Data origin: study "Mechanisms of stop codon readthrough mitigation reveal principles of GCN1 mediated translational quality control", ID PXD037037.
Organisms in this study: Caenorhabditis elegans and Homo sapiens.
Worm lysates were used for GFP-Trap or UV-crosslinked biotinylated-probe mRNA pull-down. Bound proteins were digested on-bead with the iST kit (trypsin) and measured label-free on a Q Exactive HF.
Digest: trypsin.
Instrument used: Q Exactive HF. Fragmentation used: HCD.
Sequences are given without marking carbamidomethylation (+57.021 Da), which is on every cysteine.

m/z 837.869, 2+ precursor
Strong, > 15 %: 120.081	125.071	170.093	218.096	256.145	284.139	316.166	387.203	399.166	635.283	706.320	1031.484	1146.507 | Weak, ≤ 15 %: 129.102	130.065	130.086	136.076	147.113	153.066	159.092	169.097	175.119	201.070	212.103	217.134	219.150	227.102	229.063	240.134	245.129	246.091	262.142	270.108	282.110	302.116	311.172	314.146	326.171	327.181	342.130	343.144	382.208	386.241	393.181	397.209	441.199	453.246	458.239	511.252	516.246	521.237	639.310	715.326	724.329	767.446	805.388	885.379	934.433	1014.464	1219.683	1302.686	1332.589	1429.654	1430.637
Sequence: NMPWDPEVANQMDK
Confidence in the match: very high
Modifications: none
Molecular formula: C71H107N19O24S2
Matched intensity: 55%
Species: Caenorhabditis elegans
Residues the ladder does not order: N1-M2
Peak annotations: 147.113 [y1], 262.142 [y2], 393.181 [y3], 521.237 [y4], 635.283 [y5], 706.320 [y6], 805.388 [y7], 934.433 [y8], 1031.484 [y9], 516.246 [y9(2+)], 1146.507 [y10], 1332.589 [y11], 1429.654 [y12], 715.326 [y12(2+)], 246.091 [b2], 343.144 [b3], 129.102 [y1-H2O], 130.086 [y1-NH3], 1014.464 [y9-NH3], 229.063 [b2-NH3], 218.096 [a2], 314.146 [ANQ internal], 326.171 [PEV internal], 342.130 [DPE internal], 397.209 [PEVA internal], 399.166 [PWD internal], 441.199 [DPEV internal], 511.252 [PEVAN internal], 639.310 [PEVANQ internal], 724.329 [PWDPEV internal], 159.092 [W immonium]